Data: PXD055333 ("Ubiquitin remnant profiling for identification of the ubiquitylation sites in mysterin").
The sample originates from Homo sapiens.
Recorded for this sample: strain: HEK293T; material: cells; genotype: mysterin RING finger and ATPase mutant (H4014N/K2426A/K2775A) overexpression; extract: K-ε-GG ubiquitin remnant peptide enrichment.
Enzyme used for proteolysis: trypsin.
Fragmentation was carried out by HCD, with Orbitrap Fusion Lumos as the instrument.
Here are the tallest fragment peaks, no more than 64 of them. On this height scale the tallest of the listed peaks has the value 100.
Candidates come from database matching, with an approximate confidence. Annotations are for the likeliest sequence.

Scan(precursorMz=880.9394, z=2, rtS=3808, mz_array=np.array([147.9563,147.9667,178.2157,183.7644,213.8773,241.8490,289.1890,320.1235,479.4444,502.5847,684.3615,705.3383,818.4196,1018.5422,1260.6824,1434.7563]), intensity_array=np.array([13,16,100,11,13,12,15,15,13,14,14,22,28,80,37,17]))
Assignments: 289.1890 -> y3, 320.1235 -> b3-H2O, 705.3383 -> y7, 818.4196 -> y8, 1018.5422 -> y10, 1260.6824 -> y11
Rank 1: SSYYK(gg)SLLSAEEAAK [0.90]
Mods: a diglycine remnant of ubiquitin on K5
Precursor mass error: +0.8 ppm
Intensity explained: 47%
Bonds covered: 5 of 14
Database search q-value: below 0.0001
Protein: Staphylococcal nuclease domain-containing protein 1 (SND1, Q7KZF4)
Residues: 637-651
Protein's organism: Homo sapiens